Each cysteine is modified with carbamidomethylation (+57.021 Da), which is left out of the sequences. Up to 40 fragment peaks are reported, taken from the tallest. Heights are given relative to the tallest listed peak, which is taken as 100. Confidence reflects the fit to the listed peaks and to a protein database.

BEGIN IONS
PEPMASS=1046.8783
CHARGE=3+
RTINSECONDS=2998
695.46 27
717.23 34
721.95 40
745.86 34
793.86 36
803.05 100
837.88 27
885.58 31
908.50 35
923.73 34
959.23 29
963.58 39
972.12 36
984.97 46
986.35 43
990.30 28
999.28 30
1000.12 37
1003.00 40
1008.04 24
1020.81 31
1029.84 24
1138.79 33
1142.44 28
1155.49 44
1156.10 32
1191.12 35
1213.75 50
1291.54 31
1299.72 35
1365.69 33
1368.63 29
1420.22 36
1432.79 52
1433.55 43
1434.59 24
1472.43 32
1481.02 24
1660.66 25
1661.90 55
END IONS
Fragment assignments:
- 1432.79: b13 or b26^2
- 1213.75: y11
- 1155.49: b21^2
- 963.58: b17^2
- 1299.72: b12-18
- 717.23: b13^2
- 923.73: b8
- 999.28: b18^2
- 1368.63: b25^2
- 1142.44: y10
- 990.30: b18-18^2 or y26^3
- 1660.66: b15
Best candidate: LGIQPEEREGHADEVHQAAIEQALIEQK
Probability: 90%
Mods: none
Formula: C134H216N40O47
Calculated mass: 3137.5742 Da
Error: +12.4 ppm
Explained intensity: 30%
Cleavages seen: 7 of 27
Precursor neutral mass: 3137.613 Da
Residues the ladder does not order: L1-R8, E9-D13, E14-V15, H16-Q17, A19-E21, Q22-I25, E26-K28

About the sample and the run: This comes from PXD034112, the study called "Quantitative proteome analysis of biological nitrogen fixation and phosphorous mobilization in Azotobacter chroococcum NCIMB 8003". Sample conditions: organism: Azotobacter chroococcum; strain: NCIMB 8003; material: cells. Digested with trypsin. Recorded with CID fragmentation (instrument: Orbitrap Fusion). Fragment tolerance: 0.5 m/z.